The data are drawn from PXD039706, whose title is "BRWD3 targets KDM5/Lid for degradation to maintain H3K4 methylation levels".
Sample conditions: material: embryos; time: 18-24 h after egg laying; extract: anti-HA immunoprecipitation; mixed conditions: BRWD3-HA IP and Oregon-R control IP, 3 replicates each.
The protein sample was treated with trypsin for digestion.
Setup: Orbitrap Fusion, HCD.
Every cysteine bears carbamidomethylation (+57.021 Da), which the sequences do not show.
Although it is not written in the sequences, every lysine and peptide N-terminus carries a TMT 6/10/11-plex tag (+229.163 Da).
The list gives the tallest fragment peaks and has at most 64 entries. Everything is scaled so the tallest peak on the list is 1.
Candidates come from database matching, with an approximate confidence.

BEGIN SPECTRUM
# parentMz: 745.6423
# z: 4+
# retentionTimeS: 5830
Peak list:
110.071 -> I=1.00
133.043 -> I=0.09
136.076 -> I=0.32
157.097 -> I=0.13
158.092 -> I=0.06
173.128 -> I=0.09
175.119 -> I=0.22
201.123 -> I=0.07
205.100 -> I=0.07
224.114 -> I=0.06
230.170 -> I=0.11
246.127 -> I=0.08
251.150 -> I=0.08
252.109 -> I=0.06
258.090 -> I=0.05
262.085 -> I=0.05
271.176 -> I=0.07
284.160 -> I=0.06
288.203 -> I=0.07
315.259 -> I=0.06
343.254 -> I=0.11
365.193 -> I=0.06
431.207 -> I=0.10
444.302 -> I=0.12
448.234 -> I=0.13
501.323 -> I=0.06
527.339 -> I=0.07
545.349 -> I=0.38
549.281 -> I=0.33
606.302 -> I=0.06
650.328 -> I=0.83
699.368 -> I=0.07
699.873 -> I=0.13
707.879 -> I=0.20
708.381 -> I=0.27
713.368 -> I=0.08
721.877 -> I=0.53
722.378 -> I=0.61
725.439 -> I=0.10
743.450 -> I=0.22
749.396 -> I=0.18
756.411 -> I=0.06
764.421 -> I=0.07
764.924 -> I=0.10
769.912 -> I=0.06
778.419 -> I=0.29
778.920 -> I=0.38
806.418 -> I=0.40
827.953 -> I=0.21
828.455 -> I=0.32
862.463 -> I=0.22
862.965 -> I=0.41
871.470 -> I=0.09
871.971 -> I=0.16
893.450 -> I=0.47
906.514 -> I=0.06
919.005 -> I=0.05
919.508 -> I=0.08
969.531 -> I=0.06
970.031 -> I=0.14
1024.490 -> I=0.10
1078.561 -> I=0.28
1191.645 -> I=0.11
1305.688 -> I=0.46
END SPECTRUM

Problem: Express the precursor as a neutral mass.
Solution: It is 2978.540 Da, since (m/z − 1.00728) × 4 gives that value.

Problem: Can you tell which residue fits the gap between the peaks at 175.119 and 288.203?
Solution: A difference of 113.084 is observed; it matches leucine or isoleucine (L/I), residue mass 113.084.

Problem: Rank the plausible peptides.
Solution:
1) LTTPTYGDLNHLVSLTMSGVTTCLR: high, 99%

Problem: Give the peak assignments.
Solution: 110.071 immonium H | 133.043 immonium C(cam) | 136.076 immonium Y | 157.097 int(GV) | 158.092 y1-NH3 | 173.128 int(SL-CO) | 175.119 y1 | 201.123 int(SL) | 224.114 int(NH-CO) | 230.170 tag ion | 251.150 int(HL) | 252.109 int(NH) | 262.085 int(TC) | 271.176 y2-NH3 | 288.203 y2 | 315.259 a1 | 343.254 b1 | 365.193 int(LNH) | 431.207 y3-NH3 | 444.302 b2 | 448.234 y3 | 527.339 b3-H2O | 545.349 b3 | 549.281 y4 | 650.328 y5 | 713.368 b11-NH3++ | 721.877 b11++ | 722.378 b11++ iso1 | 725.439 b5-H2O | 743.450 b5 | 749.396 y6 | 769.912 b12-NH3++ | 778.419 b12++ | 778.920 b12++ iso1 | 806.418 y7 | 827.953 b13++ | 828.455 b13++ iso1 | 862.463 b14-H2O++ | 862.965 b14-H2O++ iso1 | 871.470 b14++ | 871.971 b14++ iso1 | 893.450 y8 | 906.514 b6 | 919.005 b15-H2O++ | 919.508 b15-H2O++ iso1 | 969.531 b16-H2O++ | 970.031 b16-H2O++ iso1 | 1024.490 y9 | 1078.561 b8 | 1191.645 b9 | 1305.688 b10

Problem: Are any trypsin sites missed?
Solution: The peptide contains none.

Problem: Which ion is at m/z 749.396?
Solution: m/z 749.396 is labelled y6, which refers to the last 6 residues (VTTCLR), charge 1+.

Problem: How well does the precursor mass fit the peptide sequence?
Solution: The error is -0.2 ppm relative to the theoretical m/z of 745.6425.

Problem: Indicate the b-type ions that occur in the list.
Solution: b1, b2, b3, b5, b6, b8, b9, b10, b11, b12, b13 and b14.